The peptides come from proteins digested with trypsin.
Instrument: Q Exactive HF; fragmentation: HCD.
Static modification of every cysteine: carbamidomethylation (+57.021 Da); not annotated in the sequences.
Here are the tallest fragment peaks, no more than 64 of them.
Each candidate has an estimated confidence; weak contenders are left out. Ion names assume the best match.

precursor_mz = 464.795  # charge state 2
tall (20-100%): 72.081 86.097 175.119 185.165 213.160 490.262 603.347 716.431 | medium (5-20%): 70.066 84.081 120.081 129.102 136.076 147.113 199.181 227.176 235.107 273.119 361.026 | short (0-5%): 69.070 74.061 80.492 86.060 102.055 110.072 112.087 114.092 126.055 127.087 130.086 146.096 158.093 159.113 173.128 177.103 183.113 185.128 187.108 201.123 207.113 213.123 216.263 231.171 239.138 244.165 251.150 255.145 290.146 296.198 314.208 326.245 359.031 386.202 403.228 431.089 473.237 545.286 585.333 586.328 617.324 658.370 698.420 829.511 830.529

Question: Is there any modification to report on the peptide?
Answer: No.

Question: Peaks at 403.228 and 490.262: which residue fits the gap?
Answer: That is a gap of 87.034, so it matches serine (S) (residue mass 87.032).

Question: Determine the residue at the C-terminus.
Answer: Arginine, symbol R.

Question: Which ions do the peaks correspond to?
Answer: 72.081 is imm. V, 86.097 is imm. L/I, 112.087 is imm. R-NH3, 158.093 is y1-NH3, 173.128 is int. LS-CO, 175.119 is y1, 183.113 is int. LS-H2O, 185.165 is a2, 199.181 is int. II-CO, 201.123 is int. LS, 213.160 is b2, 227.176 is int. II, 273.119 is y2-NH3, 290.146 is y2, 296.198 is int. ILS-H2O, 314.208 is int. ILS, 326.245 is b3, 386.202 is y3-NH3, 403.228 is y3, 473.237 is y4-NH3, 490.262 is y4, 585.333 is y5-H2O, 603.347 is y5, 698.420 is y6-H2O, 716.431 is y6, 829.511 is y7

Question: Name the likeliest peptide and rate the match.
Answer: {"VIILSLDR": "99%"}